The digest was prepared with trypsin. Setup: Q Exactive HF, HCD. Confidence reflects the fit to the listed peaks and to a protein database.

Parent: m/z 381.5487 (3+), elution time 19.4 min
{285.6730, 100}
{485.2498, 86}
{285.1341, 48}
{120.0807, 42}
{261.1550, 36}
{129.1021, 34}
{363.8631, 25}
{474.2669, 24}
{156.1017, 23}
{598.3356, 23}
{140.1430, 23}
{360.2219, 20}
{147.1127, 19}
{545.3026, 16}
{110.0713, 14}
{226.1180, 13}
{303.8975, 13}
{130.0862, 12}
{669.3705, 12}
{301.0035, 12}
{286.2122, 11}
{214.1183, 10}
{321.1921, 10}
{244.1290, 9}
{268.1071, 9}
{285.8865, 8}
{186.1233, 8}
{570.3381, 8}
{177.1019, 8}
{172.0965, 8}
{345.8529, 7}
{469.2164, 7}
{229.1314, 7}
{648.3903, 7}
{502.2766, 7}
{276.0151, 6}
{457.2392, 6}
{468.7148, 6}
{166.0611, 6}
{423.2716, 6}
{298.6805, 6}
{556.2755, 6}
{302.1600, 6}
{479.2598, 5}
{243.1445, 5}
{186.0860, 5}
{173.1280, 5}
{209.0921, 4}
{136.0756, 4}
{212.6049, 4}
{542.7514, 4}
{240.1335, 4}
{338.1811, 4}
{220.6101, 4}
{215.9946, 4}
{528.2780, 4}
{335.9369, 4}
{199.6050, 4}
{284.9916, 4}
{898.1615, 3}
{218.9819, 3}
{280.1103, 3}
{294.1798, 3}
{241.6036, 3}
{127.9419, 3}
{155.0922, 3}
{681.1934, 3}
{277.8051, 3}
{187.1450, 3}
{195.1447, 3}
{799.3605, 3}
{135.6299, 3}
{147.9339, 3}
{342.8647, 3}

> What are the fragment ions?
{"y1": 147.1127, "y2": 261.1550, "y3": 360.2219, "y4": 474.2669, "y5": 545.3026, "b2": 285.1341, "b3": 485.2498, "b4": 598.3356, "b5": 669.3705, "y1-H2O": 129.1021, "y1-NH3": 130.0862, "y2-H2O": 243.1445, "y2-NH3": 244.1290, "y4-NH3": 457.2392, "y5-NH3": 528.2780, "a4": 570.3381, "AN internal": 186.0860, "NV-CO internal": 186.1233, "NV internal": 214.1183, "HK[Lactyl] internal": 338.1811, "imm. H": 110.0713, "imm. F": 120.0807}

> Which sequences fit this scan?
FHK[Lactyl]IANVNK
Estimated probability: 90%